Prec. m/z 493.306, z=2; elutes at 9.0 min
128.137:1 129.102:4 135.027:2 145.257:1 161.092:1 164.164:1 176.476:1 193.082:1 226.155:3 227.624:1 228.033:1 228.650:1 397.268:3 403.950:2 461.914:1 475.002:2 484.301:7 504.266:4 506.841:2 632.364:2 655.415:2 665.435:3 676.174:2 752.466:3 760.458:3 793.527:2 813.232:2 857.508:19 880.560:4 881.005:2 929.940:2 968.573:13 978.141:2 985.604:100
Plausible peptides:
#1 KPKKPLTSS - 99%
Mods: none
Elemental formula: C44H80N12O13
Theoretical neutral mass: 984.5968 Da
Cleavages seen: 6 of 8
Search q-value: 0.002
Protein's organism: Homo sapiens
Fragment assignments:
  193.082 y2
  226.155 b2
  397.268 b7++
  484.301 precursor-H2O++
  504.266 y5
  632.364 y6
  665.435 int. PKKPLT
  760.458 y7
  793.527 b7
  857.508 y8
  880.560 b8
  985.604 precursor

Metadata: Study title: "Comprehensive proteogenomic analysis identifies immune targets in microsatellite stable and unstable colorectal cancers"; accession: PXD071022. The biological material was derived from Homo sapiens. The peptides under study were measured in the absence of a protease digestion step. The peptides were measured on Orbitrap Ascend.